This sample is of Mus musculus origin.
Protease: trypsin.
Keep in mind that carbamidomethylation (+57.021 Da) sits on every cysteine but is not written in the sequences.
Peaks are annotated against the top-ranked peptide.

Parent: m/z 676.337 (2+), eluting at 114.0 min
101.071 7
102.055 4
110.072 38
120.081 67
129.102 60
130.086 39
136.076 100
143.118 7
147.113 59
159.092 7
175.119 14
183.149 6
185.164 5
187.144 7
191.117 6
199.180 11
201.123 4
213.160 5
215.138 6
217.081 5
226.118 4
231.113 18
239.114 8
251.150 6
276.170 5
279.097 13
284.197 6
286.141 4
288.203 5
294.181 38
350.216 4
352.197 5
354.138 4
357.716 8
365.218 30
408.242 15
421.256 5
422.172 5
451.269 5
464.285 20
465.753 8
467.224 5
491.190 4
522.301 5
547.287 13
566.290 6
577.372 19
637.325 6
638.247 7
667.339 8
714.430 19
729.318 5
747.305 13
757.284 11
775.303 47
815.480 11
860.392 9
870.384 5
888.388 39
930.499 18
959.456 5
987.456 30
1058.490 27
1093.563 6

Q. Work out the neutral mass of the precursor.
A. By the relation M = (m/z − 1.00728) × 2, M is 1350.659 Da.

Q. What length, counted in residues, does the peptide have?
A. Peptide length = 11 residues.

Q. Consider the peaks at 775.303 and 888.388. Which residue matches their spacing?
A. The step is 113.085; leucine or isoleucine (L/I) has residue mass 113.084 and matches it.

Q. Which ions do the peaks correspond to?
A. y1 = 147.113, y2 = 294.181, y3 = 365.218, y4 = 464.285, y5 = 577.372, y6 = 714.430, y6++ = 357.716, y7 = 815.480, y7++ = 408.242, y8 = 930.499, y8++ = 465.753, y9 = 1093.563, y9++ = 547.287, b3 = 422.172, b5 = 638.247, b6 = 775.303, b7 = 888.388, b8 = 987.456, b9 = 1058.490, y1-H2O = 129.102, y1-NH3 = 130.086, y2-H2O = 276.170, b6-H2O = 757.284, b7-H2O = 870.384, a2 = 231.113, a6 = 747.305, a7 = 860.392, a8 = 959.456, precursor-H2O++ = 667.339, LV-CO internal = 185.164, LV internal = 213.160, DT internal = 217.081, TH internal = 239.114, HL internal = 251.150, YD internal = 279.097, LVA internal = 284.197, HLV internal = 350.216, THL internal = 352.197, DTH internal = 354.138, HLVA internal = 421.256, THLV internal = 451.269, DTHL internal = 467.224, imm. Q = 101.071, imm. H = 110.072, imm. F = 120.081, imm. Y = 136.076

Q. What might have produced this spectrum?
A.
  [-17.0265]-QFYDTHLVAFK (prob. 0.99)

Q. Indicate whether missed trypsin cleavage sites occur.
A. None.

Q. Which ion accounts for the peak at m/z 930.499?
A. That peak, m/z 930.499, is y8: the last 8 residues (DTHLVAFK), charge 1+.

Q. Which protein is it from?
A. Leucine-rich repeat neuronal protein 4 (Lrrn4, P59383), residues 711 to 721.